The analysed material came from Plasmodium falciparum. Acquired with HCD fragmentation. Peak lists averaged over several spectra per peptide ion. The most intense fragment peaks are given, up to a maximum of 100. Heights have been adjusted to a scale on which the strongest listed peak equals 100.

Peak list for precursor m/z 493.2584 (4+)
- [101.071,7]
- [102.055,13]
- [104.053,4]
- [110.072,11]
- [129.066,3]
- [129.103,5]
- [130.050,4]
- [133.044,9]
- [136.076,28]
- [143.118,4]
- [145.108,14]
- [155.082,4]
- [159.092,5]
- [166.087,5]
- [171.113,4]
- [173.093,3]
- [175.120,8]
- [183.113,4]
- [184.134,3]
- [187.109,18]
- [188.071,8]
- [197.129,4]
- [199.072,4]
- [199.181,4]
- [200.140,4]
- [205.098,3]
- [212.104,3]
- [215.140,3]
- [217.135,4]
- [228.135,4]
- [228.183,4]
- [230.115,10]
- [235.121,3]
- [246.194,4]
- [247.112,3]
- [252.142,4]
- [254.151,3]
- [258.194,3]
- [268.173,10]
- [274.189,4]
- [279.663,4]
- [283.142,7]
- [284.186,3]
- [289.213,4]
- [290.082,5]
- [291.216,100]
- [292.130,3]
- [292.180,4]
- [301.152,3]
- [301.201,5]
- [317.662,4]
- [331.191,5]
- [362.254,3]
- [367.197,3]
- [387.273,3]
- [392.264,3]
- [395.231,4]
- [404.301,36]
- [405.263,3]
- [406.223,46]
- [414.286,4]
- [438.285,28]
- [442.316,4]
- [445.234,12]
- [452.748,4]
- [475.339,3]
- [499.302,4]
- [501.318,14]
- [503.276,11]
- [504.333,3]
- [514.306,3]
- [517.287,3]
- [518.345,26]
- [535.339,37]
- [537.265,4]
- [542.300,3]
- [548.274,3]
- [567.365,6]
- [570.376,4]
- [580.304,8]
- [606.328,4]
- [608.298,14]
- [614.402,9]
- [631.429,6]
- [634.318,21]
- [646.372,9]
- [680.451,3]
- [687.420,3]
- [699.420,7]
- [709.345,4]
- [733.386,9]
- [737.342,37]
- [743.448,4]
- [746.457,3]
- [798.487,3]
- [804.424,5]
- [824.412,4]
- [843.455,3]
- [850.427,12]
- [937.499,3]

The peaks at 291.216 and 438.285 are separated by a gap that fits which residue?
Between the peaks lies a gap of 147.069, matching phenylalanine (F), for which the residue mass is 147.068.

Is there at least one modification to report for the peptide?
Yes. Modification list: an iTRAQ 4-plex tag on the N-terminus, carbamidomethylation on C10 and an iTRAQ 4-plex tag on K14.

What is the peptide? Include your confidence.
(itraq4)-FNPMVATQLC(cam)EPFK(itraq4) - 99%

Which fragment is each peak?
291.216 -> y1, 406.223 -> b2, 535.339 -> y3, 438.285 -> y2, 634.318 -> b4, 145.108 -> tag ion, 102.055 -> imm E, 503.276 -> b3, 268.173 -> y3^2+, 733.386 -> b5, 133.044 -> imm C(cam), 646.372 -> y4-H2O, 101.071 -> imm Q, 283.142 -> internal-ATQ-H2O, 804.424 -> b6, 824.412 -> y5, 104.053 -> imm M, 274.189 -> y1-NH3, 606.328 -> a4, 292.180 -> b1, 301.152 -> internal-ATQ, 937.499 -> y6

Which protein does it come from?
Aminopeptidase N (M1AAP, O96935), residues 1031 to 1044.

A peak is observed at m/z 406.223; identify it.
m/z 406.223 is due to b2, that is, the first 2 residues (FN), charge 1+.

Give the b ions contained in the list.
b1, b2, b3, b4, b5 and b6.